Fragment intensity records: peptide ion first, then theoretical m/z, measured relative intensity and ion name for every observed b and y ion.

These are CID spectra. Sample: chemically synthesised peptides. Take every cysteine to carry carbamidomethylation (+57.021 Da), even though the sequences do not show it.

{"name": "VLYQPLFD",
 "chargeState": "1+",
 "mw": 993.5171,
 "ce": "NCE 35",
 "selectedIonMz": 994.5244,
 "mzs": [281.113,376.223,394.197,491.250,504.282,601.334,619.309,714.419,782.372,861.487],
 "intensities": [1,2,1,100,8,9,11,18,9,69],
 "ion": ["y2","b3","y3","y4","b4","b5","y5","b6","y6","b7"]}

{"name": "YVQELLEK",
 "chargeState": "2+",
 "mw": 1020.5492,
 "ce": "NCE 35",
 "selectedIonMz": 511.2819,
 "mzs": [263.139,276.155,380.216,389.239,391.198,429.750,502.324,520.240,631.366,633.324,746.408,759.425,858.493,875.451],
 "intensities": [34,3,8,6,8,2,25,2,17,4,5,100,4,3],
 "ion": ["b2","y2","y6^2+","y3","b3","y7^2+","y4","b4","y5","b5","b6","y6","y7","b7"]}

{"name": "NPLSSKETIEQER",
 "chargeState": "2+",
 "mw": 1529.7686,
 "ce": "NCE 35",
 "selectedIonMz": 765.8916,
 "mzs": [304.162,325.187,412.219,432.220,499.251,516.770,560.286,561.263,603.802,614.314,627.346,660.344,674.347,678.836,708.870,756.389,775.394,857.436,904.437,970.520,1032.532,1099.563,1119.564,1206.596,1227.622,1319.680,1356.664],
 "intensities": [3,21,15,24,3,3,9,35,21,3,15,50,35,3,100,18,53,9,85,15,32,15,50,91,3,9,9],
 "ion": ["y2","b3","b4","y3","b5","y8^2+","y9^2+","y4","y10^2+","b11^2+","b6","y11^2+","y5","b12^2+","y12^2+","b7","y6","b8","y7","b9","y8","b10","y9","y10","b11","y11","b12"]}

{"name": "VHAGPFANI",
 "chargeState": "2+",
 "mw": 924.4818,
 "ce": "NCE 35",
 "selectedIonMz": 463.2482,
 "mzs": [132.102,237.135,246.145,308.172,317.182,340.679,365.193,397.701,561.303,609.314,618.325,680.352,689.362,794.394],
 "intensities": [2,4,22,2,7,7,2,100,2,19,2,45,5,48],
 "ion": ["y1","b2","y2","b3","y3","b7^2+","b4","b8^2+","y5","b6","y6","b7","y7","b8"]}

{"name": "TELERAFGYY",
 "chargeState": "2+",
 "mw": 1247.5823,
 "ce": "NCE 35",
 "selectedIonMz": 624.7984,
 "mzs": [182.081,231.098,344.182,345.145,402.166,453.211,473.224,509.753,534.261,549.234,574.275,629.325,700.362,776.373,847.431,904.452,905.415,1018.499,1067.516],
 "intensities": [13,21,8,26,30,2,7,18,76,26,2,11,39,17,100,36,41,57,74],
 "ion": ["y1","b2","b3","y2","y3","y7^2+","b4","y8^2+","b9^2+","y4","y9^2+","b5","b6","y6","b7","b8","y7","y8","b9"]}

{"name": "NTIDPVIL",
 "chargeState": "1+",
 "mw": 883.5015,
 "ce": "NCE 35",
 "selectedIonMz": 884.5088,
 "mzs": [441.307,444.209,541.262,556.334,640.330,669.418,753.414],
 "intensities": [25,4,1,10,28,2,100],
 "ion": ["y4","b4","b5","y5","b6","y6","b7"]}

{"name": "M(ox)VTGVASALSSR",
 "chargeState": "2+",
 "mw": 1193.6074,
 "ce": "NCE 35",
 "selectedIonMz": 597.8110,
 "mzs": [247.111,262.151,348.159,349.183,395.725,405.180,462.267,474.759,504.249,533.304,575.286,620.336,662.318,691.373,733.355,790.442,846.439,847.463,933.471,948.511,1047.579],
 "intensities": [26,6,17,29,1,8,19,3,41,17,20,45,7,100,7,14,16,63,5,84,2],
 "ion": ["b2","y2","b3","y3","y8^2+","b4","y4","y10^2+","b5","y5","b6","y6","b7","y7","b8","y8","b9","y9","b10","y10","y11"]}